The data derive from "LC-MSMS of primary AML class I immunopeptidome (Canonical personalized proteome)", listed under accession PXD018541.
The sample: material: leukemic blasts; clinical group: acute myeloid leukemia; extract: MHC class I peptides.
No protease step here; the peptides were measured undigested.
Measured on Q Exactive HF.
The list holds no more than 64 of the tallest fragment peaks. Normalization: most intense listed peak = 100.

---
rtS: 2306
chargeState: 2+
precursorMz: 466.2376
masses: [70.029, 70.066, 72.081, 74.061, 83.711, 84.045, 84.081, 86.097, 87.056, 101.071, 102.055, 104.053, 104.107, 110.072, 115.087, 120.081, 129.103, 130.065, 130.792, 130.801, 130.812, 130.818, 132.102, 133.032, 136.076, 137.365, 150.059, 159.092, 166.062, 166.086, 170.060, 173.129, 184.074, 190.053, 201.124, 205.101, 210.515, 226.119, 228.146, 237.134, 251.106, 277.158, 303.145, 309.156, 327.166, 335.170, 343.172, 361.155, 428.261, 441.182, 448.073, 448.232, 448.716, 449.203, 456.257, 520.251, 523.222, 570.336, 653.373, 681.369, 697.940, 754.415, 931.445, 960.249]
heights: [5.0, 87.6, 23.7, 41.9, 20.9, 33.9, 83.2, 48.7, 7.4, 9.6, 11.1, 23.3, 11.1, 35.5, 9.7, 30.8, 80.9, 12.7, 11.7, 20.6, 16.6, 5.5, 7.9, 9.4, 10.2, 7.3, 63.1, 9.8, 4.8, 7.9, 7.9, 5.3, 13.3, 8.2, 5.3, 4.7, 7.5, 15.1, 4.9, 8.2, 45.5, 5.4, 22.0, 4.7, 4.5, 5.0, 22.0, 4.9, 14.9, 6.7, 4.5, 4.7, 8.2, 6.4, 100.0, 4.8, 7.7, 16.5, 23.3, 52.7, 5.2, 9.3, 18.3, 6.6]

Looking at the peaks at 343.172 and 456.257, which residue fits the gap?
The spacing of 113.085 matches leucine or isoleucine (L/I), whose residue mass is 113.084.

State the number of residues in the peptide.
The peptide is 8 residues long.

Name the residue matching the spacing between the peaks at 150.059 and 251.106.
With a residue mass of 101.048, threonine (T) matches the gap of 101.047.

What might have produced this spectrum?
ARDLPQTM [very high]

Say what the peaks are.
b_4+: 456.257
imm P: 70.066
y_1+: 150.059
b_6+: 681.369
imm L/I: 86.097
y_2+: 251.106
imm T: 74.061
imm Q-NH3: 84.045
imm M: 104.053
a_6+: 653.373
b_3+: 343.172
a_4+: 428.261
imm Q: 101.071
b_5++: 277.158
b_2+: 228.146
y_3-H2O+: 361.155
internal PQT-H2O: 309.156
internal PQT: 327.166

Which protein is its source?
Polyadenylate-binding protein-interacting protein 2 (PAIP2, Q9BPZ3), residues 77 to 84.

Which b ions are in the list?
b2, b3, b4, b5 and b6.

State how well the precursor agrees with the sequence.
The calculated m/z equals 466.2369; accordingly, the error equals +1.4 ppm.

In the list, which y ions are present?
y1 and y2.